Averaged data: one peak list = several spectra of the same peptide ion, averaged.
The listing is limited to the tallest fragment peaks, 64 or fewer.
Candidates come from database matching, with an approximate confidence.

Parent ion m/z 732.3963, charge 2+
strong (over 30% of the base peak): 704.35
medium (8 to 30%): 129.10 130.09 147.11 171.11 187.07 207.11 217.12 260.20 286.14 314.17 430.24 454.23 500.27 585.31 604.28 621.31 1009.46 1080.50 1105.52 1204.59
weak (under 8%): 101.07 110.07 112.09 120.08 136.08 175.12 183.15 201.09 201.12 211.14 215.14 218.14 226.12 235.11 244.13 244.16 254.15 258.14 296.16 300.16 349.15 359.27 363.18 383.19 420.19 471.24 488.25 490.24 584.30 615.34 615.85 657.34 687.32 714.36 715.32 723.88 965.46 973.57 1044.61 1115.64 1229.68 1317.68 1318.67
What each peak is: y1 +K at 147.11, y2 +L at 260.20, y3 +V at 359.27, y8 at 973.57, y9 +A at 1044.61, y10 +A at 1115.64, y11 +N at 1229.68, y11++ at 615.34, b2 +SF at 235.11, b3 +N at 349.15, b4 +A at 420.19, b10 at 1105.52, b11 +V at 1204.59, b12 +L at 1317.68, y1-H2O at 129.10, y1-NH3 at 130.09, a2 at 207.11, prec-NH3++ at 723.88, int(AAT-H2O) at 226.12, int(AAT) at 244.13, immonium R-NH3 at 112.09, immonium F at 120.08, y11++ isotope at 615.85, b12 isotope at 1318.67
Assignment: SFNAATERVEVLK
Match confidence: 0.99
Other candidates: none found
Formula: C64H106N18O21
Bonds covered: 7 of 12

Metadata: Sample organism: Escherichia coli. Fragmentation was done with HCD.